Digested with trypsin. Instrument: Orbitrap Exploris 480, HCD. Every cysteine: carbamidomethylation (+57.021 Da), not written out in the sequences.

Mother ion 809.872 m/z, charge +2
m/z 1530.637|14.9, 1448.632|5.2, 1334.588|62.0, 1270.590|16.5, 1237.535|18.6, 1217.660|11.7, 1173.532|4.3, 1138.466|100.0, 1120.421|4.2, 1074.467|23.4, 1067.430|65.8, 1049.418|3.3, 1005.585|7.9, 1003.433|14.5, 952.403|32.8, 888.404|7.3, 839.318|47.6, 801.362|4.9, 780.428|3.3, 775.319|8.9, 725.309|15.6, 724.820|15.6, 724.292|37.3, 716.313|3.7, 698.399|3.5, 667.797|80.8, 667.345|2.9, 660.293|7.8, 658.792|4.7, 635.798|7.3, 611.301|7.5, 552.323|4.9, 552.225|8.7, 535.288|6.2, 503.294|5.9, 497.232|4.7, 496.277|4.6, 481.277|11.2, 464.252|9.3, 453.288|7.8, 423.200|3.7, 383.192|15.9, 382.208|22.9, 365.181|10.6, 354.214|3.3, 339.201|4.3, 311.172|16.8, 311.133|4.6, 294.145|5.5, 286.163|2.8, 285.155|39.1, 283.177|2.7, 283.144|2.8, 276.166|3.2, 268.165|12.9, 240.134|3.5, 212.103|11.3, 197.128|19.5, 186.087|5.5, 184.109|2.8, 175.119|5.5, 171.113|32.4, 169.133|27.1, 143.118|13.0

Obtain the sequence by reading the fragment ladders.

The precursor at m/z 809.872 with charge 2+ has a neutral mass of 1617.729 Da.

The y series is read from the C-terminus and starts from water plus a proton (19.018):
y1 175.119: +156.101 = R
y2 276.166: +101.047 = T
y3 423.200: +147.034 = M(+15.99)
y ion 724.292: +301.092 = possibly D + W
y ion 839.318: +115.026 = D
y ion 952.403: +113.085 = L/I
y ion 1067.430: +115.027 = D
y ion 1138.466: +71.036 = A
y ion 1237.535: +99.069 = V
y ion 1334.588: +97.053 = P
y ion 1448.632: +114.044 = N
Step from the final y ion to the whole peptide (MH+): 170.10 = possibly A + V, or G + L/I

b series read N-terminus first; origin at a proton (1.007):
b2 171.113: +170.106 = possibly A + V, or G + L/I
b3 285.155: +114.042 = N
b4 382.208: +97.053 = P
b5 481.277: +99.069 = V
b ion 667.345: +186.068 = possibly W, or A + D, or E + G
b ion 780.428: +113.083 = L/I

These steps get as far as (170.106 Da)NPVADLD(301.092 Da)M(+15.99)TR, leaving the gaps open. I and L are not distinguished.

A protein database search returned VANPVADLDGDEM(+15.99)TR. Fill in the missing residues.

170.106 = VA (calculated 170.106)
301.092 = GDE (calculated 301.091)
The whole peptide comes to 1617.730 Da, against 1617.729 measured.

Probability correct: 0.99
Interpreted peaks:
ion	m/z
a_2+	143.118
internal PV-CO	169.133
b_2+	171.113
y_1+	175.119
internal NP-CO	184.109
internal AN	186.087
internal PV	197.128
internal NP	212.103
internal PVA	268.165
y_2+	276.166
b_3+	285.155
internal NPV	311.172
a_4+	354.214
b_4-NH3+	365.181
b_4+	382.208
internal PVAD	383.192
y_3+	423.200
b_5-NH3+	464.252
b_5+	481.277
internal PVADL	496.277
b_6-NH3+	535.288
internal PVADLD	611.301
y_12-CH4SO++	635.798
y_12-H2O++	658.792
y_6-CH4SO+	660.293
b_7+	667.345
y_12++	667.797
y_6+	724.292
y_13++	724.820
y_7-CH4SO+	775.319
b_8+	780.428
prec-NH3++	801.362
y_7+	839.318
y_8-CH4SO+	888.404
y_8+	952.403
y_9-CH4SO+	1003.433
y_9-H2O+	1049.418
y_9+	1067.430
y_10-CH4SO+	1074.467
y_10+	1138.466
y_11-CH4SO+	1173.532
y_11+	1237.535
y_12-CH4SO+	1270.590
y_12+	1334.588
y_13+	1448.632